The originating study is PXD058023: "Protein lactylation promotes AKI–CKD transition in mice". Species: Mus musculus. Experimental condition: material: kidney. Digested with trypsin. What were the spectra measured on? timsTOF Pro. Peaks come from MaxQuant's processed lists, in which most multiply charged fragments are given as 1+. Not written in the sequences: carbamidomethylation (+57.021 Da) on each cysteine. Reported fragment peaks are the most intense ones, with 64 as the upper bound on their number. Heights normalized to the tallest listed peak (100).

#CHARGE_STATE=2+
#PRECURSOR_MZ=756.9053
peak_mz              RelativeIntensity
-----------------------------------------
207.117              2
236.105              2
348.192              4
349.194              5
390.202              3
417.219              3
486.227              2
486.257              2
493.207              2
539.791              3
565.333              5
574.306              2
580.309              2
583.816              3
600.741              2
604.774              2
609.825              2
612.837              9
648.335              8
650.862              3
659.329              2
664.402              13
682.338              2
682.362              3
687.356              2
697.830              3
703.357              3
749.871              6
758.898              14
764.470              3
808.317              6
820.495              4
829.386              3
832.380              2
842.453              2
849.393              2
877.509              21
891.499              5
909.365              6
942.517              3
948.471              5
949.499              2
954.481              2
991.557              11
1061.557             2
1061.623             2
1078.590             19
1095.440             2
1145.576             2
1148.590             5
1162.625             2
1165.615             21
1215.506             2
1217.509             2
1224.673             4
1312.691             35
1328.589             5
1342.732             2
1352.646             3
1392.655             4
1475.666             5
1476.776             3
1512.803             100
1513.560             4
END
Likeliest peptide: SLFSSNGGVVK[hydroxyisobutyryl]GFK
Estimated confidence: high, 85%
Lower-ranked matches: something unlisted - very low, 15%
Mods: hydroxyisobutyrylation on K11
Molecular formula: C69H109N17O21
Calculated mass: 1511.7984 Da
Mass error: -1.5 ppm
Explained intensity: 65%
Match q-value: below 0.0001
Species: Mus musculus
Annotated peaks: b3 = 348.192, b4-H2O = 417.219, y10++ = 539.791, y4 = 565.333, y11-H2O++ = 574.306, y12-NH3++ = 648.335, y5 = 664.402, y7 = 820.495, b9-NH3 = 832.380, b9 = 849.393, y8 = 877.509, b10 = 948.471, y9 = 991.557, y10-NH3 = 1061.557, y10 = 1078.590, b11-NH3 = 1145.576, y11-NH3 = 1148.590, b11 = 1162.625, y11 = 1165.615, y12 = 1312.691, precursor = 1512.803